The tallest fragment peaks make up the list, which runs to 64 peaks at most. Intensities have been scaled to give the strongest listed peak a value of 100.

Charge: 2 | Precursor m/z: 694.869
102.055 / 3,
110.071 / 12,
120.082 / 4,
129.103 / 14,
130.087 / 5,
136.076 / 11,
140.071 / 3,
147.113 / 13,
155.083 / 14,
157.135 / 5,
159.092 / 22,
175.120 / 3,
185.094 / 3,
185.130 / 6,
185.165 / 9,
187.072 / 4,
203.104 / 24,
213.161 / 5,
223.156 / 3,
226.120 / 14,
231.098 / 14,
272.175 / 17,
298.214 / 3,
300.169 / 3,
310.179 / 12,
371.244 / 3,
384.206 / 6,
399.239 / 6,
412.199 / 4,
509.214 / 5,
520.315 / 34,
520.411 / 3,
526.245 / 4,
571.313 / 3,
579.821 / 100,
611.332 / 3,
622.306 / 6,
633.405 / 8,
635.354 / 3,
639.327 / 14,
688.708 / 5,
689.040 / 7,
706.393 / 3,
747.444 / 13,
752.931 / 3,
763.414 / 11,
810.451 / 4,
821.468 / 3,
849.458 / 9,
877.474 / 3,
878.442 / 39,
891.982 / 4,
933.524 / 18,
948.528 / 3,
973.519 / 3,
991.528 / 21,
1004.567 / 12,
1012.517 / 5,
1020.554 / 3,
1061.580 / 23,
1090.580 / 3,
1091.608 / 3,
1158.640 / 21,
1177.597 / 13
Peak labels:
m/z 102.055: imm(E)
m/z 129.103: y(1)-H2O
m/z 130.087: y(1)-NH3
m/z 136.076: imm(Y)
m/z 147.113: y(1)
m/z 155.083: int. PG
m/z 159.092: imm(W)
m/z 203.104: a(2)
m/z 226.120: int. PGA
m/z 231.098: b(2)
m/z 310.179: y(2)
m/z 412.199: int. PGAW
m/z 520.315: y(4)
m/z 526.245: int. PGAWN
m/z 571.313: y(10)-NH3²⁺
m/z 579.821: y(10)²⁺
m/z 633.405: y(5)
m/z 639.327: int. PGAWNL
m/z 747.444: y(6)
m/z 933.524: y(7)
m/z 1004.567: y(8)
m/z 1061.580: y(9)
m/z 1158.640: y(10)
Ranked matches:
- TEPGAWNLPLYK	0.99
Formula: C66H97N15O18
Calculated mass: 1387.7136 Da
Precursor neutral mass: 1387.723 Da
Likely interfering peptide: IVWLNGATYPVR (2+, m/z 694.89): y(1) 175.120, b(2) 213.161, y(3) 371.244, b(3) 399.239, y(5) 635.354, y(6) 706.393, y(7) 763.414

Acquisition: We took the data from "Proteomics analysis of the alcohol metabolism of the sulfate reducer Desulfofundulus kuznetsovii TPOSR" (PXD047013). Sample origin: Desulfofundulus sp. TPOSR. Enzyme: trypsin. How were the spectra acquired? On Orbitrap Exploris 480, using HCD.